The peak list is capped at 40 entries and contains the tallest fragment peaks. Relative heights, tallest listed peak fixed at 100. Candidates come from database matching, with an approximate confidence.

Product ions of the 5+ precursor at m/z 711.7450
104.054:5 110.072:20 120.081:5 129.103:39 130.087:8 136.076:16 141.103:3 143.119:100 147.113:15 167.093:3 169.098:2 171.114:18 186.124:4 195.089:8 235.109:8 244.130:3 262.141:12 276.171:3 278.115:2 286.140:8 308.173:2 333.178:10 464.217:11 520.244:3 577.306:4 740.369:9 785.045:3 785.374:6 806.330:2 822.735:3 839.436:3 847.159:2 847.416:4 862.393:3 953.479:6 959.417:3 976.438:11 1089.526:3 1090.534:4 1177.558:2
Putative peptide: GIDFKEDGNILGHK[+57.0215]LEYNYNSHNVYIMADK
Chance of being right: 0.40
Also possible: GIDFKEDGNILGH[+57.0215]KLEYNYNSHNVYIMADK (confidence 0.30)
Localization is not certain.
Precursor neutral mass: 3553.689 Da
Fragment annotation (top candidate): imm(M) 104.05 | imm(H) 110.07 | imm(F) 120.08 | y1-H2O 129.10 | y1-NH3 130.09 | imm(Y) 136.08 | a2 143.12 | y1 147.11 | y3++ 167.09 | b2 171.11 | int(GH) 195.09 | y2-H2O 244.13 | y2 262.14 | int(FK) 276.17 | int(YN) 278.12 | b3 286.14 | int(LGH) 308.17 | y3 333.18 | y4 464.22 | int(DFKE) 520.24 | y5 577.31 | y6 740.37 | y19+++ 785.05 | y19+++ 13C 785.37 | y20+++ 822.74 | y7 839.44 | b8 862.39 | y8 953.48 | b9-NH3 959.42 | b9 976.44 | b10 1089.53 | y9 1090.53 | y10 1177.56

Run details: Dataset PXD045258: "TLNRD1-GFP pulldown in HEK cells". organism=Homo sapiens. Experimental condition: strain: HEK293T; material: cell lysate; genotype: transient expression of GFP; treatment: GFP bait (control); medium: DMEM with 10% fetal bovine serum; extract: GFP-Trap pulldown. The sample was digested using trypsin. MS2 spectra: HCD, acquired on Orbitrap Fusion Lumos.